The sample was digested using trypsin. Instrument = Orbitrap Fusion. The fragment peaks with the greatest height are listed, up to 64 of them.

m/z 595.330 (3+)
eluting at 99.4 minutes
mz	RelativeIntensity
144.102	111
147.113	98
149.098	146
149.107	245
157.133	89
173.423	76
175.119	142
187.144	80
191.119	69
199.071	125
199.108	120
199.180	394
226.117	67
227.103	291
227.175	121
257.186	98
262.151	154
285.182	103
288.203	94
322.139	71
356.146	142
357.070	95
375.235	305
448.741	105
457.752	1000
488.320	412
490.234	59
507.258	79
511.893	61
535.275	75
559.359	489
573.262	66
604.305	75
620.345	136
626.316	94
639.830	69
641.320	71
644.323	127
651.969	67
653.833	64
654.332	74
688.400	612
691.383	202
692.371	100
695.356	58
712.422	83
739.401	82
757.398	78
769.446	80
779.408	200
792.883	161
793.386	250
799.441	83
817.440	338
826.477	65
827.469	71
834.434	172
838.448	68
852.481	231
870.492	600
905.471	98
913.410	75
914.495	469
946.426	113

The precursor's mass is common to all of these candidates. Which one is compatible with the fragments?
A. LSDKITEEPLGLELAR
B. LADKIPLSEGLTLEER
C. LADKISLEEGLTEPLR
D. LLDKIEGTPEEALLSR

D

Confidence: 99%
Explained peaks:
y8^2+	457.752
y6	688.400
b8	870.492
y5	559.359
y8	914.495
y4	488.320
a2	199.180
y7	817.440
y3	375.235
internal-PE	227.103
b8-H2O	852.481
y14^2+	779.408
y2	262.151
y1	175.119
internal-PEE	356.146
b2	227.175
internal-TP	199.108
y8-H2O^2+	448.741
b6	712.422
b7	769.446
b12-H2O^2+	639.830